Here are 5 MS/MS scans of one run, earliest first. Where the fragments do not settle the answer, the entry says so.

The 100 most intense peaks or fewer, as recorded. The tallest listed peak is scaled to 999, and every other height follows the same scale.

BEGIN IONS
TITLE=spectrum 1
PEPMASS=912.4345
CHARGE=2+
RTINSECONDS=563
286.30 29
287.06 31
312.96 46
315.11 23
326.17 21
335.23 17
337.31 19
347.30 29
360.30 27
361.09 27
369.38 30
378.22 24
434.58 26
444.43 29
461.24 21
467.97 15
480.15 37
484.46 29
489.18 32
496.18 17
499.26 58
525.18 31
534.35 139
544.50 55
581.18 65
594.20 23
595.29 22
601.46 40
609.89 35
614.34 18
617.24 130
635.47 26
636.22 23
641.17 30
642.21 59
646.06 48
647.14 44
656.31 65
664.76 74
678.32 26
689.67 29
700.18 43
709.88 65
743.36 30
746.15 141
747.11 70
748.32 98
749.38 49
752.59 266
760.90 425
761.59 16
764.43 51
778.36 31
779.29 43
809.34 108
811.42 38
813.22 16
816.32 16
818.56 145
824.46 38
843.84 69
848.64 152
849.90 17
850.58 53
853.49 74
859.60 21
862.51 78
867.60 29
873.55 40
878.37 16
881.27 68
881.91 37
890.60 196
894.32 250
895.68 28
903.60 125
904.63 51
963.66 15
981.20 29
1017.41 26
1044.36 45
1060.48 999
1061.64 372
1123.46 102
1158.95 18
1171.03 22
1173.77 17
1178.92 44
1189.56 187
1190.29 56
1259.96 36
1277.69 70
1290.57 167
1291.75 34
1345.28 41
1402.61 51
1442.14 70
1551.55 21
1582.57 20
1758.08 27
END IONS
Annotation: 461.24: y(4); 748.32: y(7) +TVS; 1060.48: y(10) +PSK; 1189.56: y(11) +E; 1290.57: y(12) +T; 760.90: y(14)^2 +TE; 818.56: y(15)^2 +D; 1402.61: y(13)-NH3; 809.34: y(15)-H2O^2; 617.24: b(6)-H2O; 746.15: b(7)-H2O; 903.60: precursor-H2O^2; 747.11: b(7)-H2O 13C; 749.38: y(7) 13C; 1061.64: y(10) 13C; 1291.75: y(12) 13C
ID: TSDTETEPSKTVSTANR
Confidence: 99%
PTMs: none
Species: Homo sapiens

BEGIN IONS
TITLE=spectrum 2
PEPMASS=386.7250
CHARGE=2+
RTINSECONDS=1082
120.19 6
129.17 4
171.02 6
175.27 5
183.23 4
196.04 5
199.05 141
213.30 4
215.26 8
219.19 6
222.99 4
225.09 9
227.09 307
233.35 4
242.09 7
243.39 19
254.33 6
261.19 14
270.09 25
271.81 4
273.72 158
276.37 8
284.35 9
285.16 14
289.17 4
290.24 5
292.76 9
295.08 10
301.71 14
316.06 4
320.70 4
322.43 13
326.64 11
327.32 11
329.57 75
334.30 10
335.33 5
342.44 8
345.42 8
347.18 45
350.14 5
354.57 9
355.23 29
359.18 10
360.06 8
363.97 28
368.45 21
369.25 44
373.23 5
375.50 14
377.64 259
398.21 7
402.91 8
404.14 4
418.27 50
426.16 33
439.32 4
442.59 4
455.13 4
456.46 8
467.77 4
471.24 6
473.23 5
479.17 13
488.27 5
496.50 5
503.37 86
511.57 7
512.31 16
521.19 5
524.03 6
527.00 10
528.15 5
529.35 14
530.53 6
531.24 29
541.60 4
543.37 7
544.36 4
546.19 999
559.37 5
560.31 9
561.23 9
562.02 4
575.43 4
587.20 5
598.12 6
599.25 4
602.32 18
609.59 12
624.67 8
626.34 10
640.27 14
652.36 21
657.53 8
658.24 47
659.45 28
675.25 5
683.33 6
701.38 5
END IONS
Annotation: none
ID: unassigned

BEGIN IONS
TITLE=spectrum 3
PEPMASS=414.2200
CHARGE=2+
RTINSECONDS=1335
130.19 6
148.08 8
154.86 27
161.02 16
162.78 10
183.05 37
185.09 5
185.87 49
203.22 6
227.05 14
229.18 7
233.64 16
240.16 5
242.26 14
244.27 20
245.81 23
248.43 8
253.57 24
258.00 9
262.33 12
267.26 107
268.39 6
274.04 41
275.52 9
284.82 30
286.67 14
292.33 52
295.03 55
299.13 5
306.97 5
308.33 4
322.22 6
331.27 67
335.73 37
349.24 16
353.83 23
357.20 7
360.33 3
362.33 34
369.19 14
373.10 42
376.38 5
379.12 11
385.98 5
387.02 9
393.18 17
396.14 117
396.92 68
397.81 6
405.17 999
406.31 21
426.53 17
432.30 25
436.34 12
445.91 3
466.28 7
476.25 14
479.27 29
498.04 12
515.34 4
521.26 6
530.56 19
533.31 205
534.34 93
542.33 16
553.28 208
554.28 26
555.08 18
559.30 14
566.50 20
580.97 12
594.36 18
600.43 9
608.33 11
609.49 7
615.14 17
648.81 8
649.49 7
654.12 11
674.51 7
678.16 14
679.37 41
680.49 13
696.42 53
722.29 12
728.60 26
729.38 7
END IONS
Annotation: 331.27: y(3) +PSK; 432.30: y(4) +T; 533.31: y(5) +T; 295.03: b(2) +FF; 396.14: b(3) +T; 479.27: b(4)-H2O; 267.26: a(2) or y(5)^2; 405.17: precursor-H2O^2; 534.34: y(5) 13C
ID: FFTTPSK
Confidence: 70%

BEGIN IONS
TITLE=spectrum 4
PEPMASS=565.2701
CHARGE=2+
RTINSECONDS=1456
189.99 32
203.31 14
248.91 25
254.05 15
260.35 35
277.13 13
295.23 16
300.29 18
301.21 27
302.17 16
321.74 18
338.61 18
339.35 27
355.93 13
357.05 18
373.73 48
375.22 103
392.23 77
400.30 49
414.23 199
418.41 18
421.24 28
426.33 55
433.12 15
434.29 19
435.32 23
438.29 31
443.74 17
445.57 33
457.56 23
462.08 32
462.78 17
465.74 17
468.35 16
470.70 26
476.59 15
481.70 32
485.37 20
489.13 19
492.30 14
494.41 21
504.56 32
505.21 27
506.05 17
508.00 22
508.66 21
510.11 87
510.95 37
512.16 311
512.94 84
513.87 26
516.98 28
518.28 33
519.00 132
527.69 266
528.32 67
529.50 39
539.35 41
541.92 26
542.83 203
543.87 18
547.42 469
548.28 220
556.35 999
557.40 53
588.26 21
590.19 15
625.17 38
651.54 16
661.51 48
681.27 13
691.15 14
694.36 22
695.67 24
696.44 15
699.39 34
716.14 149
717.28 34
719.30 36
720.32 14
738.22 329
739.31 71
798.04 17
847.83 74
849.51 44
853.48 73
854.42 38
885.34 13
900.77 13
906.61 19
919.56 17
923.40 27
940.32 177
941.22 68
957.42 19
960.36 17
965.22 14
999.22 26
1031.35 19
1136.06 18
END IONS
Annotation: none
ID: unassigned

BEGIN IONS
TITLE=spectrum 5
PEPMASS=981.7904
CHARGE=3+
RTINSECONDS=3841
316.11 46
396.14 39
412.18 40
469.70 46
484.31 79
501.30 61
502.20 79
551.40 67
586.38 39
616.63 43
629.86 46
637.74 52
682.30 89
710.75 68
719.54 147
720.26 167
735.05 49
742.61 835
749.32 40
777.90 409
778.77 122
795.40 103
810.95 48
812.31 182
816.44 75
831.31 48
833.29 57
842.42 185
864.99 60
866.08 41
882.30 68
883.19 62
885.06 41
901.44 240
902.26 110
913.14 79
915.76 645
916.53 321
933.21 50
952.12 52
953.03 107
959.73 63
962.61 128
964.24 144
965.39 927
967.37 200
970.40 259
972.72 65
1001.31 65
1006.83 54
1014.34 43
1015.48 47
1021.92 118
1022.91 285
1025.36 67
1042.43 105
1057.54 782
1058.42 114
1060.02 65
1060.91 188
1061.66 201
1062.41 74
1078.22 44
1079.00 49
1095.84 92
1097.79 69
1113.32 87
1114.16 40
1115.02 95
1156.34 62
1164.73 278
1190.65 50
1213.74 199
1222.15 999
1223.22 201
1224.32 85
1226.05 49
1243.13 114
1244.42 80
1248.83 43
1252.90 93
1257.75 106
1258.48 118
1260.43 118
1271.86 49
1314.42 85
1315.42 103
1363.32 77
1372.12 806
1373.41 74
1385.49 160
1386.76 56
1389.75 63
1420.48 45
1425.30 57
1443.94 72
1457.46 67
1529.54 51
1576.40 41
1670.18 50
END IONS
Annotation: 586.38: y(4); 1015.48: y(8); 1386.76: y(11) +NQE; 742.61: y(12)^2 +P; 777.90: y(13)^2 +A; 842.42: y(14)^2 +E; 915.76: y(15)^2 +F; 1021.92: y(17)^2 +LV; 1057.54: y(18)^2 +A; 1164.73: y(20)^2 +TL; 1222.15: y(21)^2 +D; 1257.75: y(22)^2 +A; 1314.42: y(23)^2 +N; 1372.12: y(24)^2 +D; 316.11: b(3) +AED; 501.30: b(5) +NA; 901.44: b(9); 1014.34: b(10) +L; 1260.43: b(12) +VF; 1389.75: b(13) +E; 412.18: b(4)-H2O; 812.31: b(8)-H2O; 965.39: y(16)^2 or b(18)^2; 902.26: b(9) 13C
ID: AEDNADTLALVFEAPNQEKVSDYEM[+15.9949]K
Confidence: 98%
PTMs: oxidation on M25
Species: Homo sapiens

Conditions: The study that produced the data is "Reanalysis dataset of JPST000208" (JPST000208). Sampled organism(s): Homo sapiens. The sample: material: cultured cells; health: colorectal cancer; mixed cell lines: SW480 (non-metastatic) and SW620 (metastatic). Cleavage enzyme: trypsin. Measured on LTQ Orbitrap Velos. Fragment m/z values are accurate only to about 0.5.